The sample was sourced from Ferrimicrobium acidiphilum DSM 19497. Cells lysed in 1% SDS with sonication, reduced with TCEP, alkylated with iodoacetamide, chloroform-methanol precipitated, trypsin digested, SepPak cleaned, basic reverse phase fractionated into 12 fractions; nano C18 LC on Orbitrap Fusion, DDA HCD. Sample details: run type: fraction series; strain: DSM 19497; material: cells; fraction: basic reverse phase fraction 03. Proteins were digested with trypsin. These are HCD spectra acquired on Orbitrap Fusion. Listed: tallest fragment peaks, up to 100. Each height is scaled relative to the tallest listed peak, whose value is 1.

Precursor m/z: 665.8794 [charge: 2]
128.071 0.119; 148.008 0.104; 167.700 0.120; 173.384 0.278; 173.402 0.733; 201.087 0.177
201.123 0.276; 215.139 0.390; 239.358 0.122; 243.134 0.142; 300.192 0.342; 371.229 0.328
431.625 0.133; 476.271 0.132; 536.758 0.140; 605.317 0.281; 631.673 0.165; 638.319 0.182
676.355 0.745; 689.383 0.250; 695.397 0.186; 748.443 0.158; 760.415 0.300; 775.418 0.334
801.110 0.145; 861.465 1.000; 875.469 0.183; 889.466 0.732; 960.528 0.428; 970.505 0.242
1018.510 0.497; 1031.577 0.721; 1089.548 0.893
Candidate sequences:
1. SLVAVTAC[Carbamidomethyl]GLAIR | near certain
Modifications: carbamidomethylation on C8
Monoisotopic mass: 1329.7439 Da
Error: +0.3 ppm
Explained intensity: 33%
Bond coverage: 6 of 12
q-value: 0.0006
Precursor neutral mass: 1329.744 Da
Residues the ladder does not order: S1-L2, C8-R13
Annotated peaks: b2 at 201.123 | b3 at 300.192 | b4 at 371.229 | y6 at 689.383 | y7 at 760.415 | y8 at 861.465 | y9 at 960.528 | y10 at 1031.577
Likely also present: ELAENVAESLEK, charge 2, m/z 666.34; its peaks: b2 at 243.134 | y4 at 476.271 | y5 at 605.317 | y6 at 676.355 | y7 at 775.418 | y8 at 889.466 | y9 at 1018.510 | y10 at 1089.548